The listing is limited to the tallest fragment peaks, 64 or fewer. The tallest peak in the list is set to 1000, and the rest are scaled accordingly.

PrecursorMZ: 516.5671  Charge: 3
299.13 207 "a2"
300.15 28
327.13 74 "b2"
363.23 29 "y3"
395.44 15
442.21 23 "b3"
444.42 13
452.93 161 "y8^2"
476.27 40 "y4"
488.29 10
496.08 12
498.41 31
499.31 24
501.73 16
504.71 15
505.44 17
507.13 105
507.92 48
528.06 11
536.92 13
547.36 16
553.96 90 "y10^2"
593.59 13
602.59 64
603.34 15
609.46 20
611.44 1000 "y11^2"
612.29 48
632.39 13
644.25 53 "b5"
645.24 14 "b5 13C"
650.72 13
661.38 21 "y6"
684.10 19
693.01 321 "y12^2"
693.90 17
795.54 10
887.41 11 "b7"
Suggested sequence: YYN[+0.9840]SDDKNAITDK, almost certain, 98%
Formula: C66H98N16O27
Monoisotopic mass: 1546.6787 Da
Matched intensity: 77%
Bonds covered: 7 of 12
Species: Clostridioides difficile
Order not fixed by the main ion series: S4-D5, D6-K7, N8-A9, T11-K13

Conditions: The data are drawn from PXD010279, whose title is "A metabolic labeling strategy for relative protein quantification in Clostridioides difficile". Sample source (organism): Clostridioides difficile 630. The study establishes 15N metabolic labeling for relative protein quantification in Clostridioides difficile 630Δerm. Cytosolic proteomes of cells grown in complex medium (BHI) and two minimal media (CDMM, CDCM), harvested in late exponential and early stationary phase in biological triplicates, were spiked with a 15N-labelled heavy standard and compared with label-free quantification (NSAF, LFQ). Conditions of this sample: strain: 630Δerm; material: cells; extract: cytosolic protein fraction; medium: brain heart infusion (BHI) complex medium; time: late exponential phase; internal standard: 15N-labelled cells grown on 15N-CDCM. Enzyme used for proteolysis: trypsin. The fragmentation method was CID, and the measurements were made on LTQ Orbitrap Velos. Fragment masses are of low resolution, good to about 0.5 m/z.